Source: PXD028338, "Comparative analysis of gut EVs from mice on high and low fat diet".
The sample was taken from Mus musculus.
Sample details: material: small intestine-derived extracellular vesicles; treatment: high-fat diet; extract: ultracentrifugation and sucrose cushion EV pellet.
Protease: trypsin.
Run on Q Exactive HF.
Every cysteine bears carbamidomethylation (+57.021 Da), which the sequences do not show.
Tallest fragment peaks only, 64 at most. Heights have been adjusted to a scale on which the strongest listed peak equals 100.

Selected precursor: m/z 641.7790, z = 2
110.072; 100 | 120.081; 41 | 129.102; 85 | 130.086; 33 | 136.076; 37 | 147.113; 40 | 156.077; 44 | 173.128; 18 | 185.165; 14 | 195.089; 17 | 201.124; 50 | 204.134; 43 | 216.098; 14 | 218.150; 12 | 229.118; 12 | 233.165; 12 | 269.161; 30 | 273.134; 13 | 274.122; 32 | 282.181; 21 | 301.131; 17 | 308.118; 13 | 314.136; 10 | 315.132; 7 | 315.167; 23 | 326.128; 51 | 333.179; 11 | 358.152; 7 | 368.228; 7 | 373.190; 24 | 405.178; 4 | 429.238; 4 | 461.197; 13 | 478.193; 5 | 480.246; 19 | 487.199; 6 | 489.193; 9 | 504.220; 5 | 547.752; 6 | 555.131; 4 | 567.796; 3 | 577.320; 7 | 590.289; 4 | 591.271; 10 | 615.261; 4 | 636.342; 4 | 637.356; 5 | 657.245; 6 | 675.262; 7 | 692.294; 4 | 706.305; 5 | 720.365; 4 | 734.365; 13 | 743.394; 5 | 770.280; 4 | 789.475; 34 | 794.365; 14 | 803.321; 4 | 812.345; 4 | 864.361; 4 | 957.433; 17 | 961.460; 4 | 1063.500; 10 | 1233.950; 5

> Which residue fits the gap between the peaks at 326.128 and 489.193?
Here the gap is 163.065, a match for tyrosine (Y) with its residue mass of 163.063.

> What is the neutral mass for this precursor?
1281.543 Da [(m/z − 1.00728) × 2].

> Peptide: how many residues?
Peptide length = 11 residues.

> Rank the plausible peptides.
1) MGHYADQFEGK [0.99]

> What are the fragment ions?
110.072 (immonium H), 120.081 (immonium F), 129.102 (y1-H2O), 130.086 (y1-NH3), 136.076 (immonium Y), 147.113 (y1), 195.089 (GH internal), 204.134 (y2), 273.134 (HY-CO internal), 301.131 (HY internal), 308.118 (b3-H2O), 315.132 (ADQ internal), 315.167 (y3-H2O), 326.128 (b3), 333.179 (y3), 358.152 (GHY internal), 405.178 (QFE internal), 461.197 (a4), 478.193 (YADQ internal), 480.246 (y4), 489.193 (b4), 547.752 (y9²⁺), 590.289 (y5-H2O), 591.271 (y5-NH3), 657.245 (b6-H2O), 675.262 (b6), 706.305 (y6-NH3), 794.365 (y7), 803.321 (b7), 957.433 (y8)

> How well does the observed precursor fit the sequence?
The deviation from the calculated m/z of 641.7797 is -1.1 ppm.

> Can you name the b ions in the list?
b3, b4, b6 and b7.

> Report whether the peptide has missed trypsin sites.
None.

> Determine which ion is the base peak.
The peak at m/z 110.072 is assigned to immonium H, which represents the immonium ion of histidine.